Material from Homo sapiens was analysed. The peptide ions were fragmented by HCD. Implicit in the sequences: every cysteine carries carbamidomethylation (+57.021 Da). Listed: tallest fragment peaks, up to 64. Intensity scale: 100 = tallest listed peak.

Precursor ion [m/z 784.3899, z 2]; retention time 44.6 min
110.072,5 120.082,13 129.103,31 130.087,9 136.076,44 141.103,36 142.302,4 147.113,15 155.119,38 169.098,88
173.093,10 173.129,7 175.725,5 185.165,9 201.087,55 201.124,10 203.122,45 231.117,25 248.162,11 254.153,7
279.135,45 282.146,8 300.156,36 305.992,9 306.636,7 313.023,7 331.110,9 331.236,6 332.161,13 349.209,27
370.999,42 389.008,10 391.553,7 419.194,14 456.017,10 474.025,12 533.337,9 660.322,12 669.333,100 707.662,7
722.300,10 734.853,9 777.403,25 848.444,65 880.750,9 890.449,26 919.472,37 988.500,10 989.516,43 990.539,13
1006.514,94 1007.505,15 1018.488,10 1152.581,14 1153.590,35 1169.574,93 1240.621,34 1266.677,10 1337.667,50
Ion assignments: 129.103 y(1)-H2O | 130.087 y(1)-NH3 | 136.076 imm. Y | 141.103 internal PA-CO | 147.113 y(1) | 169.098 internal PA | 173.093 internal AE-CO | 201.087 internal AE | 203.122 a(2) | 231.117 b(2) | 248.162 y(2) | 300.156 internal DAL | 332.161 internal PAY | 349.209 y(3) | 419.194 internal PAYS | 533.337 y(5) | 660.322 y(13)-H2O²⁺ | 669.333 y(13)²⁺ | 734.853 y(14)²⁺ | 777.403 y(7) | 848.444 y(8) | 919.472 y(9) | 988.500 y(10)-H2O | 1006.514 y(10) | 1169.574 y(11) | 1240.621 y(12) | 1337.667 y(13)
Sequence: VMPAYSAAEDALTTK (very high)
Theoretical neutral mass: 1566.7600 Da | Matched intensity: 68% | Protein match: Ketimine reductase mu-crystallin (CRYM, Q14894) | Residues: 61-75